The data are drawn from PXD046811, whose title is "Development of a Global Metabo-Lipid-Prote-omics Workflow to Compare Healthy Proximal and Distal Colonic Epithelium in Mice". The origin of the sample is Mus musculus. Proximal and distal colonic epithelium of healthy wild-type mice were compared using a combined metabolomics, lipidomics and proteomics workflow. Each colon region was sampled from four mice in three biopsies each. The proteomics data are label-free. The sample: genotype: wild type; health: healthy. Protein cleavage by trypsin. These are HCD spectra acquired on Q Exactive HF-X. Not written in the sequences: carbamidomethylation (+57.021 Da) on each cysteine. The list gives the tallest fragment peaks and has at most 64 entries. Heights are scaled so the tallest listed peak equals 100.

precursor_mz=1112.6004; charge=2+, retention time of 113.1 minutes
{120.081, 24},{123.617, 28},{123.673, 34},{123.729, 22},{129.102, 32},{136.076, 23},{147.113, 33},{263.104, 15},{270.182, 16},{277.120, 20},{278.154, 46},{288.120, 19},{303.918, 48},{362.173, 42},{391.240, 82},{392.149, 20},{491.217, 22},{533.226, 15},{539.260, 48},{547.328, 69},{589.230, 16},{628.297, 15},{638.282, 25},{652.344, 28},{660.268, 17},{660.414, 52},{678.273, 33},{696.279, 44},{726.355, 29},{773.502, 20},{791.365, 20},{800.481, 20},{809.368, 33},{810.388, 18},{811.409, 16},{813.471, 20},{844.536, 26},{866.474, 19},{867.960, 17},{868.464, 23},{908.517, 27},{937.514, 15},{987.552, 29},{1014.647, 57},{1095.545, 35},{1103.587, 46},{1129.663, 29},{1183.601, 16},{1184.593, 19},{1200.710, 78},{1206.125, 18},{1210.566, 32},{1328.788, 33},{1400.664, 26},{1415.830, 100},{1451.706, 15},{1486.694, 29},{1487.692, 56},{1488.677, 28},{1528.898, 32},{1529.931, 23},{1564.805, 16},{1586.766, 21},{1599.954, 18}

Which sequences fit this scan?
YSSASEAISKADGLAILGVLMK
Assignment confidence: confident

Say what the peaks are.
147.113: y1 | 278.154: y2 | 391.240: y3 | 547.328: y5 | 660.414: y6 | 773.502: y7 | 844.536: y8 | 1014.647: y10 | 1129.663: y11 | 1200.710: y12 | 1328.788: y13 | 1415.830: y14 | 1528.898: y15 | 1599.954: y16 | 800.481: y16^2 | 908.517: y18^2 | 987.552: y20^2 | 696.279: b7 | 809.368: b8 | 1095.545: b11 | 1210.566: b12 | 1451.706: b15 | 726.355: b15^2 | 1564.805: b16 | 867.960: b18^2 | 129.102: y1-H2O | 678.273: b7-H2O | 791.365: b8-H2O | 539.260: b11-H2O^2 | 1103.587: precursor-H2O^2 | 270.182: int LGV | 288.120: int ASE | 136.076: Y immonium | 868.464: b18^2 13C

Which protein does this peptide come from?
Carbonic anhydrase 1 (Ca1, P13634), residues 129 to 150 (other genes whose proteins hold it: 1).

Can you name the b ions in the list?
b7, b8, b11, b12, b15, b16 and b18.

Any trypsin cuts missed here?
The missed-cleavage count is 1, with no cut after K10.